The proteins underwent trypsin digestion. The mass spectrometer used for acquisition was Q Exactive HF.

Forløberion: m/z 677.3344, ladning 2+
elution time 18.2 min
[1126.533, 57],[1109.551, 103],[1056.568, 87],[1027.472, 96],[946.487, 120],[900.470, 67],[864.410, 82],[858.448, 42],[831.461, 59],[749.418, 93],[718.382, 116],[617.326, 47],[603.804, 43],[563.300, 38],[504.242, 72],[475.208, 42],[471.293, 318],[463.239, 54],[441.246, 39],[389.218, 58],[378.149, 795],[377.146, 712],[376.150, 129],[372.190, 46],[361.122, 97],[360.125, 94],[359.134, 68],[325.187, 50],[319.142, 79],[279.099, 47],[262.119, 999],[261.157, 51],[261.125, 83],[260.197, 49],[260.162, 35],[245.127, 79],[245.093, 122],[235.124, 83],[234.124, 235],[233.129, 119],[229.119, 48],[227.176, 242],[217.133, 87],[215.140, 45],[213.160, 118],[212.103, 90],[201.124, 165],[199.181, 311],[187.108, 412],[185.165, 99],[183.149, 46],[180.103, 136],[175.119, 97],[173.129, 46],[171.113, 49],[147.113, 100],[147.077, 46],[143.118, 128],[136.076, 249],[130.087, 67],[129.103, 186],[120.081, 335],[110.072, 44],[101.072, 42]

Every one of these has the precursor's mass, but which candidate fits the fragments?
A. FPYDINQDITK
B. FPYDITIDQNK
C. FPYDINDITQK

B (FPYDITIDQNK).

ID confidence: confident
What each peak is:
y1: 147.113
y2: 261.157
y3: 389.218
y4: 504.242
y5: 617.326
y6: 718.382
y7: 831.461
y8: 946.487
y9: 1109.551
y10^2: 603.804
b2: 245.127
y1-H2O: 129.103
y1-NH3: 130.087
y3-NH3: 372.190
a2: 217.133
Q immonium: 101.072
F immonium: 120.081
Y immonium: 136.076